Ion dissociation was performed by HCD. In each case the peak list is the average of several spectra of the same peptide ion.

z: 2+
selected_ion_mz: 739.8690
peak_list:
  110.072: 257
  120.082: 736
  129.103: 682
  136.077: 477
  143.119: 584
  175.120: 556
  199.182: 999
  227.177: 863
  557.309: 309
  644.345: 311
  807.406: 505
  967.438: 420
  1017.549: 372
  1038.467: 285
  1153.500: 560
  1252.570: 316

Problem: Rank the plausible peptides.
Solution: {"LLVDAC(cam)YSPVE(cam)R": "confident"}

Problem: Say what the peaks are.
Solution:
m/z 199.18: a2
m/z 227.18: b2
m/z 1153.50: y9
m/z 175.12: y1
m/z 807.41: y6
m/z 136.08: immonium Y
m/z 967.44: y7
m/z 1252.57: y10
m/z 644.35: y5
m/z 557.31: y4
m/z 1038.47: y8

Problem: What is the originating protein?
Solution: DNA-directed RNA polymerase subunit alpha (rpoA, P0A7Z4), residues 171 to 182.